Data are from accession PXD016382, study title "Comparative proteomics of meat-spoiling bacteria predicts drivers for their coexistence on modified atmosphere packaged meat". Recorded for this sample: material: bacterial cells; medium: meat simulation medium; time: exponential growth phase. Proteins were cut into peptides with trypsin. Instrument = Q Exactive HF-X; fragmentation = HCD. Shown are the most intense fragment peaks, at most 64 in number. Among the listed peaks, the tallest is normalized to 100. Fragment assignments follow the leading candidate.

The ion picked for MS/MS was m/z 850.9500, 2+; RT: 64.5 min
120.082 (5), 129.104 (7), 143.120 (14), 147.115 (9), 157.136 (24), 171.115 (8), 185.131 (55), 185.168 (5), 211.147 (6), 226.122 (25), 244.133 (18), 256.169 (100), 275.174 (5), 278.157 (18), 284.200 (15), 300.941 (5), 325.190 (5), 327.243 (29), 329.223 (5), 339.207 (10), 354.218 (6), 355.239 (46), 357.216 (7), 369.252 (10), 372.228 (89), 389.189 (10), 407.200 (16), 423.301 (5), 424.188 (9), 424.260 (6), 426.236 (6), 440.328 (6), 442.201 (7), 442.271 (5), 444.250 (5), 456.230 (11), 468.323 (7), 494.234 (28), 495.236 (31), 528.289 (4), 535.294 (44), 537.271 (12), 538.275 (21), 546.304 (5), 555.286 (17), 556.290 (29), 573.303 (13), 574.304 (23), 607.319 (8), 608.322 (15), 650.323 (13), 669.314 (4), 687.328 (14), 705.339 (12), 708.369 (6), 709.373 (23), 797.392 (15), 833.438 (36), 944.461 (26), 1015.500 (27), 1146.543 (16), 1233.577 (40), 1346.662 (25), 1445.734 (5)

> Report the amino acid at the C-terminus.
Lysine (K).

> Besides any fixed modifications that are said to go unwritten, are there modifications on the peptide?
The answer is no.

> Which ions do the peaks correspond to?
147.115,y1
275.174,y2
372.228,y3
535.294,y4
650.323,y5
797.392,y6
944.461,y7
1015.500,y8
1146.543,y9
1233.577,y10
1346.662,y11
1445.734,y12
185.131,b2
256.169,b3
355.239,b4
468.323,b5
129.104,y1-H2O
354.218,y3-H2O
157.136,a2
327.243,a4
440.328,a5
143.120,int(AV-CO)
171.115,int(AV)
226.122,int(PQ)
284.200,int(LAV)
389.189,int(YPQ)
120.082,imm(F)

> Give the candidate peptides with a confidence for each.
1. ALAVLSMAFFDYPQK 0.99

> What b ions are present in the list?
b2, b3, b4 and b5.